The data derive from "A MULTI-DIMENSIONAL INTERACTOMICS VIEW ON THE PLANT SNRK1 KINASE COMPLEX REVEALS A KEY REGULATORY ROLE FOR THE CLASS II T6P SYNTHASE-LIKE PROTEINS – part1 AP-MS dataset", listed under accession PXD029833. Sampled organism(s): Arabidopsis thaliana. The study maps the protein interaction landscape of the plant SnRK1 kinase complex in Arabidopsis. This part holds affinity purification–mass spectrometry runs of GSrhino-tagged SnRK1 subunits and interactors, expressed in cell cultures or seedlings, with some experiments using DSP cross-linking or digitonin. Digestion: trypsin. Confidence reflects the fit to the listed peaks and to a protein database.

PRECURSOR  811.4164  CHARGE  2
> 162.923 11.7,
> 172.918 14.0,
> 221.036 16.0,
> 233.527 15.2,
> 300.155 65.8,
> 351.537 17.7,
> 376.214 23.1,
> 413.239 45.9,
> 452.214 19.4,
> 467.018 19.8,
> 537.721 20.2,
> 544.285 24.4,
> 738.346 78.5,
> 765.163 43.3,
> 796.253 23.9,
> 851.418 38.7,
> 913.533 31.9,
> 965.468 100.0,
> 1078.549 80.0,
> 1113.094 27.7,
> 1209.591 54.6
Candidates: {"GEILMLNIGSMSTGAK": "90%"}
PTMs: none; Monoisotopic mass: 1620.8215 Da; Mass error: -2.0 ppm; Explained intensity: 66%; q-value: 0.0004; Neutral mass: 1620.818 Da
Assignments: y10 965.468, y11 1078.549, y8 738.346, b3 300.155, y12 1209.591, b4 413.239, y9 851.418, b5 544.285, y4 376.214